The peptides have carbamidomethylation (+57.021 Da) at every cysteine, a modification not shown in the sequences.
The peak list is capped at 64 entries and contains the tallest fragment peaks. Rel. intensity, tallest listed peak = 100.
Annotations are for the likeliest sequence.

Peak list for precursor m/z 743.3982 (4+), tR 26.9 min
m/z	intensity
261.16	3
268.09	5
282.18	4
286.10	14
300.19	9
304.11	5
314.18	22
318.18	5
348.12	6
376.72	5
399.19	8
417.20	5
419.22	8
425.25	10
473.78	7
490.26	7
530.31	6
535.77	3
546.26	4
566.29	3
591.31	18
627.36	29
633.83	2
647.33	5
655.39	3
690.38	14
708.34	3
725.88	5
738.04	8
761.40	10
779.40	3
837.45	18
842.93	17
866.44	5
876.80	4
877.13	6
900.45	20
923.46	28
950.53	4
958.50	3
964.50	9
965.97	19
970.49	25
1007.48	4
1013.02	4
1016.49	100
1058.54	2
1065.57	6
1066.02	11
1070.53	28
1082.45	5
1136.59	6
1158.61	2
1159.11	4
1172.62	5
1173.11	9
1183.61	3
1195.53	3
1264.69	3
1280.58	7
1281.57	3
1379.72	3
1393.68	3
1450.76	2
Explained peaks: 314.18 y7++ | 376.72 b8++ | 425.25 b9++ | 473.78 b10++ | 530.31 y6 | 627.36 y7 | 647.33 b21+++ | 655.39 b7 | 876.80 y28+++ | 877.13 y28+++ isotope | 964.50 y21++ | 970.49 b21++ | 1013.02 y22++ | 1058.54 b23-H2O++ | 1158.61 y25++ | 1159.11 y25++ isotope | 1172.62 b25++ | 1173.11 b25++ isotope
Candidates:
* VGSVGVRPPPPPFDGASHAGGPPPLPGALGGR (confidence 0.90)
Theoretical neutral mass: 2969.5624 Da
Mass error: +0.4 ppm
Explained intensity: 26%
Bonds covered: 9 of 31
Protein match: Response regulator/GGDEF domain protein (MXAN_5340, Q1D1I3)
Protein positions: 125-156
Probable co-eluting peptide: VVTMDYAADKADIFVTATGNK, charge 3, m/z 744.04; its peaks: 261.16 y2 | 300.19 b3 | 318.18 y3 | 419.22 y4 | 490.26 y5 | 546.26 b5 | 591.31 y6 | 690.38 y7 | 837.45 y8 | 950.53 y9 | 1136.59 y11 | 1264.69 y12 | 1280.58 b12 | 1379.72 y13 | 1450.76 y14

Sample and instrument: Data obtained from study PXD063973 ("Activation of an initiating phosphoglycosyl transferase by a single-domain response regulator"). Sample: Myxococcus xanthus DK 1622. The sample: strain: DK1622 background; material: cells. The peptides result from digestion with trypsin. The spectra come from Orbitrap Exploris 480, and fragmentation was by HCD.